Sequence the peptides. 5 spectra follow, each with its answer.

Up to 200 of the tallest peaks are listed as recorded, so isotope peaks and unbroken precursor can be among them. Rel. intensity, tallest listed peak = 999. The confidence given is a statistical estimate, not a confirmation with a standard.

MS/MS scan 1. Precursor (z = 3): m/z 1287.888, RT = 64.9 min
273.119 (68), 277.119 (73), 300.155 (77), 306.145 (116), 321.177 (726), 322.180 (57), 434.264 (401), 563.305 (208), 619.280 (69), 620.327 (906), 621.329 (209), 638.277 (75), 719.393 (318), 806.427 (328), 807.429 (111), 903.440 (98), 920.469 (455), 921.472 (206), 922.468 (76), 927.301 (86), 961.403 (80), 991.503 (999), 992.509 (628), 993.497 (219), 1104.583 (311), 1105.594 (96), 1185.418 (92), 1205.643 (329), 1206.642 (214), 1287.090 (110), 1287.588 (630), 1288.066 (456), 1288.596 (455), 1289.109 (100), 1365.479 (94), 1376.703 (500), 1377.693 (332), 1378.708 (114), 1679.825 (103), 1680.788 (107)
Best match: TGFWDC(cam)C(cam)STSYAQNLDFESSEGNTIANSVGEISSK (prob. 0.90)
Modifications: carbamidomethylation on C6 and carbamidomethylation on C7
Species: Homo sapiens
Measured neutral mass: 3860.642 Da
What each peak is: y3 (321.177), y4 (434.264), y5 (563.305), y6 (620.327), y7 (719.393), y8 (806.427), y9 (920.469), y10 (991.503), y11 (1104.583), y12 (1205.643), y14 (1376.703), y17 (1679.825), b3 (306.145), b7 (927.301), b11 (1365.479), y9-NH3 (903.440), GNT internal (273.119), FE internal (277.119), GEI internal (300.155), y3 13C (322.180), y6 13C (621.329), y8 13C (807.429), y9 13C (921.472), y9 13C2 (922.468), y10 13C (992.509), y11 13C (1105.594), y12 13C (1206.642)

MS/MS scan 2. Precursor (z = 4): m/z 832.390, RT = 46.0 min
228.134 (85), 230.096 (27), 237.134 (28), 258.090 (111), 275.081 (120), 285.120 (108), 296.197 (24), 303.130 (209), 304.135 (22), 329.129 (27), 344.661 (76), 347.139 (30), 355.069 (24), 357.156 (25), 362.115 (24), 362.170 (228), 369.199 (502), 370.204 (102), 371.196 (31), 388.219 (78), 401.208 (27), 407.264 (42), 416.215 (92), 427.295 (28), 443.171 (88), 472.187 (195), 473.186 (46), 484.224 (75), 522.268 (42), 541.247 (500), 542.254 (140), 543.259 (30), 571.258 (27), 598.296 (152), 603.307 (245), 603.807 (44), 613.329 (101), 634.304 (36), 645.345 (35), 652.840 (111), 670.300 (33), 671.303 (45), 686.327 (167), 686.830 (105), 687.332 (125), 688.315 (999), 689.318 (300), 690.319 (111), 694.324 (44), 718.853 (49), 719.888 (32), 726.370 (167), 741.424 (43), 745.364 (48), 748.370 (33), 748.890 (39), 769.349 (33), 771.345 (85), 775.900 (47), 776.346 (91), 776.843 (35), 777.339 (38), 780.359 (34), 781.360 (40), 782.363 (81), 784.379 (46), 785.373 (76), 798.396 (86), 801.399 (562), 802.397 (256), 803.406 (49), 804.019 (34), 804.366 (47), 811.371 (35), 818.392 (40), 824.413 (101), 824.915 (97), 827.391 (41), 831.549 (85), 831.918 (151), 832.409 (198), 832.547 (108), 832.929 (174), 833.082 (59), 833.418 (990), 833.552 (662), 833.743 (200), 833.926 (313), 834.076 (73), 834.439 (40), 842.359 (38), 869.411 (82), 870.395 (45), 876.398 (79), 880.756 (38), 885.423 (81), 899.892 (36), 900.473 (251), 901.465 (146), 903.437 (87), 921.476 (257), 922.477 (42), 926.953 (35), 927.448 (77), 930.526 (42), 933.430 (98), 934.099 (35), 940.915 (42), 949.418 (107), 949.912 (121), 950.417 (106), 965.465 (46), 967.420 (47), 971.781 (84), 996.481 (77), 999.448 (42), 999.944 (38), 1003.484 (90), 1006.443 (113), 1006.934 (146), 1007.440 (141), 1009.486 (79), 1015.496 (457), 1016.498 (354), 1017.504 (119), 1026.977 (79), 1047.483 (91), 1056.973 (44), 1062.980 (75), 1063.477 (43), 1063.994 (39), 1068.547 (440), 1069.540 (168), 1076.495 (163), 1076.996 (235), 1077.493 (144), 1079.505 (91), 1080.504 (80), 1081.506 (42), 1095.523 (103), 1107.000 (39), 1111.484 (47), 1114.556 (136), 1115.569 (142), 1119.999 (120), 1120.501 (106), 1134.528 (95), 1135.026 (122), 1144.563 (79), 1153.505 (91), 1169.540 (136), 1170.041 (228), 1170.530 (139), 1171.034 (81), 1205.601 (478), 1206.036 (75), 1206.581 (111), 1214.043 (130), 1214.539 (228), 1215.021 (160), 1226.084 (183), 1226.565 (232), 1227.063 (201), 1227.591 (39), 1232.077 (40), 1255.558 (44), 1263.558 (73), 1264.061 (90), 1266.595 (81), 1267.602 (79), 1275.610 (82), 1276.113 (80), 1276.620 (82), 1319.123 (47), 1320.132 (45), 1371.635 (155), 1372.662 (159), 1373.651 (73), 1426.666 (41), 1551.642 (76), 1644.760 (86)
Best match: STNLNC(cam)SVIADVRHDGSEPC(cam)VDVLFGDGHR (prob. 0.99)
Modifications: carbamidomethylation on C6 and carbamidomethylation on C20
Species: Homo sapiens
Measured neutral mass: 3325.531 Da
What each peak is: y3 (369.199), y4 (484.224), y5 (541.247), y6 (688.315), y6^2+ (344.661), y7 (801.399), y7^2+ (401.208), y8 (900.473), y9 (1015.496), y10 (1114.556), y12 (1371.635), y12^2+ (686.327), y15 (1644.760), y19^2+ (1076.495), y21^2+ (1169.540), y22^2+ (1226.084), y23^2+ (1275.610), y24^2+ (1319.123), b3 (303.130), b4 (416.215), b8 (876.398), b14^2+ (784.379), b16^2+ (870.395), b19^2+ (1026.977), b20^2+ (1107.000), b21^3+ (771.345), b22^2+ (1214.043), b23^2+ (1263.558), y6-H2O (670.300), y6-NH3 (671.303), y14-H2O^2+ (785.373), y23-H2O^2+ (1266.595), b3-H2O (285.120), a4 (388.219), NL internal (228.134), PC(cam)-CO internal (230.096), PC(cam) internal (258.090), NC(cam) internal (275.081), C(cam)SV-H2O internal (329.129), C(cam)SV internal (347.139), PC(cam)V internal (357.156), NC(cam)S internal (362.115), PC(cam)VD internal (472.187), PC(cam)VDV internal (571.258), b3 13C (304.135), y3 13C (370.204), PC(cam)VD internal 13C (473.186), y5 13C (542.254), y5 13C2 (543.259), y12^2+ 13C (686.830), y12^2+ 13C2 (687.332), y6 13C (689.318), y6 13C2 (690.319), y7 13C (802.397), y7 13C2 (803.406), y9 13C (1016.498), y9 13C2 (1017.504), y19^2+ 13C (1076.996), y19^2+ 13C2 (1077.493), y10 13C (1115.569), y21^2+ 13C (1170.041), b22^2+ 13C (1214.539), b23^2+ 13C (1264.061), y23^2+ 13C (1276.113), y23^2+ 13C2 (1276.620)

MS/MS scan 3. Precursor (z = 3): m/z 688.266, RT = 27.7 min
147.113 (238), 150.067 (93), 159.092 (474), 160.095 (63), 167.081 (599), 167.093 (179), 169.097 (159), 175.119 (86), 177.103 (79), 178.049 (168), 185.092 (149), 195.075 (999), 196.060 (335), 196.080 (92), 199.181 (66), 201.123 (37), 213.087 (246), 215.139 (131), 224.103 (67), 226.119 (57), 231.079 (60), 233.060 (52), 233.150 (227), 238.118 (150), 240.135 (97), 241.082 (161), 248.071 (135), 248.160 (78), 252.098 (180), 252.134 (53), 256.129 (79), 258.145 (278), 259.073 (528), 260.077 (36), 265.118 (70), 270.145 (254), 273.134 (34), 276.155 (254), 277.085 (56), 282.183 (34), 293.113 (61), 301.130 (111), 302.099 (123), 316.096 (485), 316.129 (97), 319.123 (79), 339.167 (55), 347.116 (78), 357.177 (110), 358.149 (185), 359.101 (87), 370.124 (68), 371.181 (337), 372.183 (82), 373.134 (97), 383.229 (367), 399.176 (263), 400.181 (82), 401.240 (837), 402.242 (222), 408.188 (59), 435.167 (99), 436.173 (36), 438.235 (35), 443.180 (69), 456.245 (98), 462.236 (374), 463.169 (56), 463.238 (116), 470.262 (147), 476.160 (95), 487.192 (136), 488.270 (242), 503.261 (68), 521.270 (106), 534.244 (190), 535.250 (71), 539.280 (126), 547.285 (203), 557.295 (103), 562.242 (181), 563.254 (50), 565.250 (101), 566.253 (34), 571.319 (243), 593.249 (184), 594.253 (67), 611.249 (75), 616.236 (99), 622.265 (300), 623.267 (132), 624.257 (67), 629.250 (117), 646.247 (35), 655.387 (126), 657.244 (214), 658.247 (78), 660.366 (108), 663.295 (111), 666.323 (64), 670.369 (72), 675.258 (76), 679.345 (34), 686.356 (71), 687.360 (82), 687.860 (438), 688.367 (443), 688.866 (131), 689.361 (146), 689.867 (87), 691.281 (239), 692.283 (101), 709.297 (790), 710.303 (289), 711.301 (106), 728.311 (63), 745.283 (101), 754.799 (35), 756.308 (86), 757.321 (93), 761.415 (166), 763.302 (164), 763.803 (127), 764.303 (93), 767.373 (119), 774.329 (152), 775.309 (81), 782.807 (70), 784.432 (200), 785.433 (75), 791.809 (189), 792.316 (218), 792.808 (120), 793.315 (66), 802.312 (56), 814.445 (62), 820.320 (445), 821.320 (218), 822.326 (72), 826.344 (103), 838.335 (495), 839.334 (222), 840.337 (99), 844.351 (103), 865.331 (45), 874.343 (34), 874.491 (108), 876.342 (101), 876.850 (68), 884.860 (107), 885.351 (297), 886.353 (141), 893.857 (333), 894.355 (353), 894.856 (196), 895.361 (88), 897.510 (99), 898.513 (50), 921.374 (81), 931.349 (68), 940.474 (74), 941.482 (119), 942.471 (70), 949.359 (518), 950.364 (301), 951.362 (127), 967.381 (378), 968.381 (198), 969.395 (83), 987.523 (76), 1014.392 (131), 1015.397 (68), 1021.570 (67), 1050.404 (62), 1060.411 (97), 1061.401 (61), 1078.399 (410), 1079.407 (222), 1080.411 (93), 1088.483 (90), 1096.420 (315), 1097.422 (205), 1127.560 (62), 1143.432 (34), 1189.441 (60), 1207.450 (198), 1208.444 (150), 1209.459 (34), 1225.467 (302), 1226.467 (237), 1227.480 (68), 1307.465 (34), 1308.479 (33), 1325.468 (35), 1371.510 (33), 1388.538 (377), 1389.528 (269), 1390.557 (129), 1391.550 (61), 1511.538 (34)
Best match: EM(ox)GFGHYEEEESC(cam)WEK (prob. 0.99)
Modifications: oxidation on M2 and carbamidomethylation on C13
Species: Homo sapiens
Measured neutral mass: 2061.776 Da
What each peak is: y1 (147.113), y2 (276.155), y3 (462.236), y4 (622.265), y5 (709.297), y7 (967.381), y10 (1388.538), y11^2+ (763.302), y12^2+ (791.809), y13^2+ (865.331), y14^2+ (893.857), b2 (277.085), b6 (675.258), b7 (838.335), b9 (1096.420), b10 (1225.467), y2-H2O (258.145), y5-H2O (691.281), y10-NH3 (1371.510), y11-NH3^2+ (754.799), y12-H2O^2+ (782.807), y14-H2O^2+ (884.860), y14-NH3^2+ (885.351), b2-CH4SO (213.087), b2-H2O (259.073), b3-H2O (316.096), b4-H2O (463.169), b6-H2O (657.244), b7-H2O (820.320), b8-H2O (949.359), b9-H2O (1078.399), b10-H2O (1207.450), SC(cam) internal (248.071), YE-CO internal (265.118), HY-CO internal (273.134), YE internal (293.113), HY internal (301.130), WE internal (316.129), C(cam)W-CO internal (319.123), C(cam)W internal (347.116), GHY internal (358.149), GFGH internal (399.176), C(cam)WE internal (476.160), GHYE internal (487.192), imm(W) (159.092), imm(W) 13C (160.095), b2-H2O 13C (260.077), GFGH internal 13C (400.181), y3 13C (463.238), y4 13C (623.267), b6-H2O 13C (658.247), y5-H2O 13C (692.283), y5 13C (710.303), y5 13C2 (711.301), y11^2+ 13C (763.803), y11^2+ 13C2 (764.303), y12^2+ 13C (792.316), b7-H2O 13C (821.320), b7-H2O 13C2 (822.326), b7 13C (839.334), b7 13C2 (840.337), y14^2+ 13C (894.355), y14^2+ 13C2 (894.856), y14^2+ 13C3 (895.361), b8-H2O 13C (950.364), b8-H2O 13C2 (951.362), y7 13C (968.381), b9-H2O 13C (1079.407), b9-H2O 13C2 (1080.411), b9 13C (1097.422), b10-H2O 13C (1208.444), b10 13C (1226.467), b10 13C2 (1227.480)

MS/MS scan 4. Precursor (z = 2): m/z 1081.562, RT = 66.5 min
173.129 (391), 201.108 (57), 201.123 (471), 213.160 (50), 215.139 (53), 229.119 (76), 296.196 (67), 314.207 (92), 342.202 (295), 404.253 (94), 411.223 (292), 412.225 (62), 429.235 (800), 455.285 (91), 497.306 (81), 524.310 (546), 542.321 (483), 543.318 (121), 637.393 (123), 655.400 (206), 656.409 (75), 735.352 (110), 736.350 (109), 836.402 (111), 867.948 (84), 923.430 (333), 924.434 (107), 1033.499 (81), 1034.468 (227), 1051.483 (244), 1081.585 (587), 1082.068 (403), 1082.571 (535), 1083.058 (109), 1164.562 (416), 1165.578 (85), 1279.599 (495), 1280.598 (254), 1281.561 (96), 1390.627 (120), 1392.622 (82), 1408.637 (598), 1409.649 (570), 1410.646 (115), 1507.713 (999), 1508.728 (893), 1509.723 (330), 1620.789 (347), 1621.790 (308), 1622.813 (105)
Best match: TVLDLIVEDLQSTSEDKEK (prob. 0.99)
Modifications: none
Species: Homo sapiens
Measured neutral mass: 2161.109 Da
What each peak is: y3 (404.253), y6 (735.352), y7 (836.402), y8 (923.430), y9 (1051.483), y10 (1164.562), y11 (1279.599), y12 (1408.637), y13 (1507.713), y14 (1620.789), b2 (201.123), b3 (314.207), b4 (429.235), b5 (542.321), b6 (655.400), y9-NH3 (1034.468), y12-H2O (1390.627), b3-H2O (296.196), b4-H2O (411.223), b5-H2O (524.310), b6-H2O (637.393), a2 (173.129), VL internal (213.160), LD internal (229.119), LDL internal (342.202), LDLI internal (455.285), b4-H2O 13C (412.225), b6 13C (656.409), y8 13C (924.434), y11 13C (1280.598), y12 13C (1409.649), y12 13C2 (1410.646), y13 13C (1508.728), y13 13C2 (1509.723), y14 13C (1621.790)

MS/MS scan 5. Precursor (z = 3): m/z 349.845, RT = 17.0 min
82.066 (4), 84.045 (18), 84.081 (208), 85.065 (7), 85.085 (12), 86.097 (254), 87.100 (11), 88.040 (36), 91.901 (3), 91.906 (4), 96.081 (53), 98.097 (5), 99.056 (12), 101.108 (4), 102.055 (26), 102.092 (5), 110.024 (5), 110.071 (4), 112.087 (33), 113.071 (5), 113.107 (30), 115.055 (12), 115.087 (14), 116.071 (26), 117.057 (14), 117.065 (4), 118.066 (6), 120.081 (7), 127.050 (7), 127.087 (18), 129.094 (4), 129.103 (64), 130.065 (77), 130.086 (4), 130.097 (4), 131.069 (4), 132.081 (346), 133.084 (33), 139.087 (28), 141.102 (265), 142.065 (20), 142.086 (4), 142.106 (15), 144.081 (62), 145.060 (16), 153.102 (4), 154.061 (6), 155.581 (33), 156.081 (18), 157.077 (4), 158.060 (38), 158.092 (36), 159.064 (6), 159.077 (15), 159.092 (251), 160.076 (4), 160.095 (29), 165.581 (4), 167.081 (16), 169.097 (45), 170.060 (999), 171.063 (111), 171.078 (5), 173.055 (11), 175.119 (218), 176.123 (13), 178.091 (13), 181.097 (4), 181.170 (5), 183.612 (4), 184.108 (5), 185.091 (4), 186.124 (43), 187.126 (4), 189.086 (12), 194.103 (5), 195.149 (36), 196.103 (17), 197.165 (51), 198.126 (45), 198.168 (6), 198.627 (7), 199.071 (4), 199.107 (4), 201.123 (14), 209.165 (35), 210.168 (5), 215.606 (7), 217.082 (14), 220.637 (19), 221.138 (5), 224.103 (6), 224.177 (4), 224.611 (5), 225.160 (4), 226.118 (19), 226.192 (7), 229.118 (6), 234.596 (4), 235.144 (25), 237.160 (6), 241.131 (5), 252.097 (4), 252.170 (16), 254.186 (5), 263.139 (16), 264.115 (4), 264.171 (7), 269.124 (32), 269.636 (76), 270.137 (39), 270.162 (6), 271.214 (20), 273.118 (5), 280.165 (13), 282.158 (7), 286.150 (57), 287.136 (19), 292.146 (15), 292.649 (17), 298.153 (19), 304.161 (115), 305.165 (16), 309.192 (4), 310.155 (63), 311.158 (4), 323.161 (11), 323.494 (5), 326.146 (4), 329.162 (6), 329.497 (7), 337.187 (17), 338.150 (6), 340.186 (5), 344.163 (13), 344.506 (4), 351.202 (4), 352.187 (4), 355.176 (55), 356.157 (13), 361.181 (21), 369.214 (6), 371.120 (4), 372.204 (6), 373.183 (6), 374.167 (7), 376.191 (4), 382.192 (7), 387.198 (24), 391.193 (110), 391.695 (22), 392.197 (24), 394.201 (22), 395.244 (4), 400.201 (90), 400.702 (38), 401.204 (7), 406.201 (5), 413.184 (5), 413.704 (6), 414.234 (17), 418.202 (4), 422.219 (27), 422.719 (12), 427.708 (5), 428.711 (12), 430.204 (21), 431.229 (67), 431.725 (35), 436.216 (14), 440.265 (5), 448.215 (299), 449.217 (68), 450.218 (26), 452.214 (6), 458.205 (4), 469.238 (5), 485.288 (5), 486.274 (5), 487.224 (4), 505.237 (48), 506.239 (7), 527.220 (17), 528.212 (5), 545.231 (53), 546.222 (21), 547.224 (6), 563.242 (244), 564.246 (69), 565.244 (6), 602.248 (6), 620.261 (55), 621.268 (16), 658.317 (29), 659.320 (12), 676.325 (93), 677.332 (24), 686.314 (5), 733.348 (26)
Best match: SERGEKGER (prob. 0.90)
Modifications: none
Species: Homo sapiens
Measured neutral mass: 1046.513 Da
What each peak is: y1 (175.119), y2 (304.161), y3 (361.181), y3^2+ (181.097), b2 (217.082), b3 (373.183), b4 (430.204), b4^2+ (215.606), y1-NH3 (158.092), y2-H2O (286.150), y2-NH3 (287.136), y6-NH3 (658.317), b2-H2O (199.071), b3-NH3 (356.157), b3-H2O^2+ (178.091), a2 (189.086), imm(E-H2O) (84.045), imm(K-NH3) (84.081), imm(K) (101.108), imm(E) (102.055), imm(R-NH3) (112.087), imm(K-NH3) 13C (85.085), y1 13C (176.123), y2 13C (305.165), y6-NH3 13C (659.320)

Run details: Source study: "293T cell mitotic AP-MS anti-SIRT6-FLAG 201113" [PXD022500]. The sample was prepared from Homo sapiens. Experimental condition: strain: HEK293T; material: cells; treatment: paclitaxel (mitotic arrest); time: mitosis; medium: DMEM with 10% fetal bovine serum; extract: anti-FLAG immunoprecipitation, in-gel digest. Digestion protease: trypsin. Measured on Q Exactive HF (HCD).